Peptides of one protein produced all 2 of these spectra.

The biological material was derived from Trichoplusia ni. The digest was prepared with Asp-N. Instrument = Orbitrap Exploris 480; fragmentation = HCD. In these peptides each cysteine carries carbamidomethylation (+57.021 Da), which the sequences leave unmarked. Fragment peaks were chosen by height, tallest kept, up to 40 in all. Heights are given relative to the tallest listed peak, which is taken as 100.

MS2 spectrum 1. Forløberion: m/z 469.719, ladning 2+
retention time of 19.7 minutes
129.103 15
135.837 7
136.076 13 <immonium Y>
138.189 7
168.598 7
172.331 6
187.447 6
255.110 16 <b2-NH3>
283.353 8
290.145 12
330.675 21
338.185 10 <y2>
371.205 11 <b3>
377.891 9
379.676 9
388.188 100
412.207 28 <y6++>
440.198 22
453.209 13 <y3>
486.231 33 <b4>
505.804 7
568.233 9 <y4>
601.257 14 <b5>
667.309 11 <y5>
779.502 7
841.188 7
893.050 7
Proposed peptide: DRVDDRY
How sure: firm
Next best: nothing close

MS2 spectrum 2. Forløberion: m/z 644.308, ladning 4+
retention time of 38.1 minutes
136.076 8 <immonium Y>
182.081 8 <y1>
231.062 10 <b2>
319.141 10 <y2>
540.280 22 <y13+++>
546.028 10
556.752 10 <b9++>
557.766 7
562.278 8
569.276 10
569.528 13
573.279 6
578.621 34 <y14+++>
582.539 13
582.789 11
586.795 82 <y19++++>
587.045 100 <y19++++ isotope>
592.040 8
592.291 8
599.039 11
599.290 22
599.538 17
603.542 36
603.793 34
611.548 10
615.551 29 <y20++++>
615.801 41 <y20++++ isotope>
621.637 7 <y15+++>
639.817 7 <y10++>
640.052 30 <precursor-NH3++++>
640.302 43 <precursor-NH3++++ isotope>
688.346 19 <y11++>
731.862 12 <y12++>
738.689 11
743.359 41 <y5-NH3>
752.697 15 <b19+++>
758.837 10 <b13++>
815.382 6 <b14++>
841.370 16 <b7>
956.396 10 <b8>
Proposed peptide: DDVPREEDRSPGYIQGRERHY
How sure: firm
Next best: nothing close

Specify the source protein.
Zinc finger CCCH domain-containing protein 13-like (LOC113493248, A0A7E5VF55).

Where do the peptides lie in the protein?
DRVDDRY (547-553), DDVPREEDRSPGYIQGRERHY (554-574).

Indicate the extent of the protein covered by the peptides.
The peptides cover 28 of the 1022 residues, i.e. 3%.